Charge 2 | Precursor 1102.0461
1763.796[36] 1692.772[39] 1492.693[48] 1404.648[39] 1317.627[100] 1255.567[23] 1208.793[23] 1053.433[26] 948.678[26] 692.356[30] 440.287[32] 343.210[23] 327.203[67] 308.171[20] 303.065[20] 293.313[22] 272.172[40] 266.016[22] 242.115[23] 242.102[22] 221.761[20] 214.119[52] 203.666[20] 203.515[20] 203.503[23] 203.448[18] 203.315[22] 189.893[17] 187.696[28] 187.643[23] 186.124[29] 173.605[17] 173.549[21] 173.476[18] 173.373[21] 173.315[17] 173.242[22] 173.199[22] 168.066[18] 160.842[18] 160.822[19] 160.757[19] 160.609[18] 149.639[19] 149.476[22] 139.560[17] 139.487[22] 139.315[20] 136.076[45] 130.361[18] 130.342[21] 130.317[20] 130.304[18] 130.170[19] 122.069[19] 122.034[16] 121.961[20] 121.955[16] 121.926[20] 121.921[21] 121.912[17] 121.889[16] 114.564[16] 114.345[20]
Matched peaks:
- 272.17: y2 +PR
- 343.21: y3 +A
- 692.36: y6 +FAM
- 1317.63: y12
- 1404.65: y13 +S
- 1692.77: y16 +NSS
- 1763.80: y17 +A
- 214.12: b2 +NV
- 327.20: b3 +L
- 440.29: b4 +L
- 186.12: a2
Interpretation: NVLLANSSSPQVEGDFAMAPR
Confidence: 90%
Other contenders: none in contention
Modified residues: none | Formula: C94H151N27O32S | Calculated monoisotopic mass: 2202.0739 Da | Mass error: +1.7 ppm | Explained intensity: 30% | Protein match: Protein angel homolog 1 (ANGEL1, Q9UNK9) | Protein's organism: Homo sapiens

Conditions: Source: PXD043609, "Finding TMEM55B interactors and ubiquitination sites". Sample organism: Homo sapiens. enzyme=trypsin. Instrument and fragmentation method: Orbitrap Fusion Lumos, HCD.